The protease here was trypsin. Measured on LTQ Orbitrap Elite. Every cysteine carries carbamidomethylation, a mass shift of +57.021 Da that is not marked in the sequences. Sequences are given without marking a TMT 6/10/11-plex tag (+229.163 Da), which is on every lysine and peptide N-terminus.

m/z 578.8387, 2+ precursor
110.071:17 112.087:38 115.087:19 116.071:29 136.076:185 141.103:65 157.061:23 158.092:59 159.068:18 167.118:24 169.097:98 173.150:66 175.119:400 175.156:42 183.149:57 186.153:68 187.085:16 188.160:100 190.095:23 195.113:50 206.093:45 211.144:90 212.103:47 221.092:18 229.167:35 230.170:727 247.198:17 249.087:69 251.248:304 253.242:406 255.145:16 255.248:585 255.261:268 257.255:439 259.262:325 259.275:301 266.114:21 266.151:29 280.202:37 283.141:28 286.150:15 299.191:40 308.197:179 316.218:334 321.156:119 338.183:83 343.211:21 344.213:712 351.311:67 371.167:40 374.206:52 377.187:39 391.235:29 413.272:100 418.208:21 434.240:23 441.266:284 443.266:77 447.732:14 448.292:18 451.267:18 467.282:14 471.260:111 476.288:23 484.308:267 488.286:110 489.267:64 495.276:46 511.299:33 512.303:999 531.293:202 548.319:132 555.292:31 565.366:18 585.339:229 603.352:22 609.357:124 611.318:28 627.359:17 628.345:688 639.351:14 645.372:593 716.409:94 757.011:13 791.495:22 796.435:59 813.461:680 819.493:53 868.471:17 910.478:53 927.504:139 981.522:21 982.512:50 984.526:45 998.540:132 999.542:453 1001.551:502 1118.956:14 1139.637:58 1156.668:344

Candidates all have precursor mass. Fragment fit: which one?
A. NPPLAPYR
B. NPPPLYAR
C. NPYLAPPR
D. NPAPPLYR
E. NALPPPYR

It is D, NPAPPLYR. The matched b and y ions number 7 for A, 5 for B, 5 for C, 12 for D and 5 for E.

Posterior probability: 99%
Assigned peaks:
* 112.09 = imm(R-NH3)
* 136.08 = imm(Y)
* 141.10 = int PA-CO
* 158.09 = y1-NH3
* 167.12 = int PP-CO
* 169.10 = int PA
* 175.12 = y1
* 183.15 = int PL-CO
* 195.11 = int PP
* 211.14 = int PL
* 230.17 = cleaved tag
* 266.15 = y4-NH3++
* 308.20 = int PPL
* 316.22 = a1
* 321.16 = y2-NH3
* 338.18 = y2
* 344.21 = b1
* 374.21 = int PLY
* 413.27 = a2
* 434.24 = y3-NH3
* 441.27 = b2
* 451.27 = y3
* 471.26 = int PPLY
* 476.29 = int PAPPL
* 484.31 = a3
* 495.28 = b3-NH3
* 512.30 = b3
* 531.29 = y4-NH3
* 548.32 = y4
* 609.36 = b4
* 628.35 = y5-NH3
* 639.35 = int PAPPLY
* 645.37 = y5
* 716.41 = y6
* 791.50 = a6
* 796.44 = y7-NH3
* 813.46 = y7
* 819.49 = b6
* 1156.67 = prec